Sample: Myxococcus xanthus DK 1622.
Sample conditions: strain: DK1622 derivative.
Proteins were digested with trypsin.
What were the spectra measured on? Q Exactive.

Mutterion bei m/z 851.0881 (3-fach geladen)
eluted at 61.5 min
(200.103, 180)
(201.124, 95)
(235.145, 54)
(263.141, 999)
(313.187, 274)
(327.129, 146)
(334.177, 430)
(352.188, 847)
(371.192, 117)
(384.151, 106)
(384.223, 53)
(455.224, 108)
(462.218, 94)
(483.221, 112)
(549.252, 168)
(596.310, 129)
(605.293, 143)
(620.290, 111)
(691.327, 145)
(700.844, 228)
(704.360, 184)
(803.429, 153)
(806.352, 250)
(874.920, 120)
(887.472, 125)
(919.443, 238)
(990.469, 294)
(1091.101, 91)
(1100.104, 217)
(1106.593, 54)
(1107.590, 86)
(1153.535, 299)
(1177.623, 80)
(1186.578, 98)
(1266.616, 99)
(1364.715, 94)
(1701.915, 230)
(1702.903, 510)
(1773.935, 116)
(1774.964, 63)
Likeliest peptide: VVDGVAYVPGGDGVLYALDAASGEEK 0.99
PTMs: none; Error: -2.5 ppm; Share of listed intensity explained: 40%; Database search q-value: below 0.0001
Fragment annotation: [(462.218, "y4"), (549.252, "y5"), (620.290, "y6"), (691.327, "y7"), (806.352, "y8"), (919.443, "y9"), (990.469, "y10"), (1153.535, "y11"), (1266.616, "y12"), (874.920, "y18++"), (371.192, "b4"), (704.360, "b7"), (803.429, "b8"), (1186.578, "b13"), (327.129, "int. PGGD"), (334.177, "int. VAY"), (384.151, "int. PGGDG"), (483.221, "int. PGGDGV")]